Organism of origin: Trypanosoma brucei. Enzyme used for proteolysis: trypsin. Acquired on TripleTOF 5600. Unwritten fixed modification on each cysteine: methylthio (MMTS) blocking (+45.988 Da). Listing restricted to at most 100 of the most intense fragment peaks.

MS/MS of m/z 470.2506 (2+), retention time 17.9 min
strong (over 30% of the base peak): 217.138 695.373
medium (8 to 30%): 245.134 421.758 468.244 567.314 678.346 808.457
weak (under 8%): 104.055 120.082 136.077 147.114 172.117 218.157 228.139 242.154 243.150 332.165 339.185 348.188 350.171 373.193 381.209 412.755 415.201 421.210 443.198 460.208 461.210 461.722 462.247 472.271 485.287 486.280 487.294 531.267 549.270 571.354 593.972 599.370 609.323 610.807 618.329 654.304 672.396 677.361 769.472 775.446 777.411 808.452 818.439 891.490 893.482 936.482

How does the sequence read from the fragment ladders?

The neutral mass calculated from the precursor m/z 470.2506 and charge 2+ is 938.487 Da.

y-ion ladder, read starting at the C-terminus, from H2O plus a proton (19.018):
y1 147.114: +128.096 = K
y2 218.157: +71.043 = A
y3 381.209: +163.052 = Y
y4 468.244: +87.035 = S
y5 567.314: +99.070 = V
y6 695.373: +128.059 = Q
y7 808.457: +113.084 = L/I
Gap between the last y ion and the whole peptide (MH+): 131.04 = M

b series, N-terminal residue first, counted from a proton (1.007):
b2 245.134: +244.127 = a gap (could be F + P, or L/I + M, in either order)
b3 373.193: +128.059 = Q
b4 472.271: +99.078 = V

The spectrum matches MIQVSYAK, whose calculated mass is 938.490 Da. The mass differences alone cannot distinguish L from I.

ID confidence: 99%
Matched peaks:
104.055: imm. M
136.077: imm. Y
147.114: y1
217.138: a2
218.157: y2
228.139: int(QV)
242.154: int(IQ)
245.134: b2
332.165: int(VSY-H2O)
339.185: y6-H2O++
348.188: y6++
350.171: int(VSY)
373.193: b3
381.209: y3
421.210: int(VSYA)
461.722: p-NH3++
468.244: y4
472.271: b4
567.314: y5
677.361: y6-H2O
678.346: y6-NH3
695.373: y6
808.457: y7